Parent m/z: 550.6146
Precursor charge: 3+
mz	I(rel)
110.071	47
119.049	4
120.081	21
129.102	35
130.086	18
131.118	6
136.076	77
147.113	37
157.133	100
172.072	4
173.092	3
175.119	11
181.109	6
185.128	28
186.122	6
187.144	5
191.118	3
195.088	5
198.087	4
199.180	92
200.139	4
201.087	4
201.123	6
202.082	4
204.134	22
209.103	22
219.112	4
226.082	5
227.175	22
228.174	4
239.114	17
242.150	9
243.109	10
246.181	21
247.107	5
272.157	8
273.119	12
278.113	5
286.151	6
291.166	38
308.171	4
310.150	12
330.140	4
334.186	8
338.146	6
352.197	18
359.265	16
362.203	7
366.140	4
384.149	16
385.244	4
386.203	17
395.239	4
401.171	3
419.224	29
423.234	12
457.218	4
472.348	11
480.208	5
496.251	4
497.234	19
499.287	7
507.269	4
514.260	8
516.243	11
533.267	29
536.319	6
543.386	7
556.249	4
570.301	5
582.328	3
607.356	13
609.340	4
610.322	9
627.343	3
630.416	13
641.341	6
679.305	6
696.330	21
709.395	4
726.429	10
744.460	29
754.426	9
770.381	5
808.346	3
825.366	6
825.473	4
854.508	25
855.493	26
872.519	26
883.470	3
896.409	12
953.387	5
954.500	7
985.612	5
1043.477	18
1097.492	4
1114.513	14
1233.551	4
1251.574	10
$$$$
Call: ALLTHAFAEYNGASGK (confidence 0.99)
Molecular formula: C74H112N20O23
Monoisotopic mass: 1648.8209 Da
Error: +0.6 ppm
Share of listed intensity explained: 68%
Backbone bonds with an ion: 13 of 15
Order not fixed by the main ion series: A1-L2, L3-T4
Ions assigned:
m/z 110.071: Imm-H
m/z 120.081: Imm-F
m/z 129.102: y1-H2O
m/z 130.086: y1-NH3
m/z 136.076: Imm-Y
m/z 147.113: y1
m/z 157.133: a2
m/z 172.072: internal NG
m/z 173.092: y4-NH3^2
m/z 181.109: internal HA-CO
m/z 185.128: b2
m/z 186.122: y2-H2O
m/z 191.118: internal AF-CO
m/z 199.180: internal LL-CO
m/z 201.087: internal AE
m/z 204.134: y2
m/z 209.103: internal HA
m/z 219.112: internal AF
m/z 227.175: internal LL
m/z 239.114: internal TH
m/z 243.109: internal NGA
m/z 273.119: internal GASG
m/z 278.113: internal YN
m/z 291.166: y3
m/z 310.150: internal THA
m/z 330.140: internal NGAS
m/z 334.186: internal LTH-H2O
m/z 352.197: internal LTH
m/z 362.203: y4
m/z 419.224: y5
m/z 423.234: internal LTHA
m/z 457.218: internal THAF
m/z 516.243: y6-NH3
m/z 533.267: y6
m/z 536.319: b5
m/z 607.356: b6
m/z 679.305: y7-NH3
m/z 696.330: y7
m/z 726.429: a7
m/z 754.426: b7
m/z 808.346: y8-NH3
m/z 825.366: y8
m/z 896.409: y9
m/z 954.500: b9
m/z 1043.477: y10
m/z 1097.492: y11-NH3
m/z 1114.513: y11
m/z 1251.574: y12

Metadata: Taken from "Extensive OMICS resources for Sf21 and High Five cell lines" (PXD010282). Organisms in this study: Spodoptera frugiperda and Trichoplusia ni. Experimental condition: strain: Sf21; material: cells; extract: tryptic peptides, high pH reversed-phase prefractionated; method: MaxQuant Andromeda peak list, HCD FTMS. The proteins had been digested by trypsin. Where isotope peaks gave a fragment's charge, it was converted to its singly charged m/z.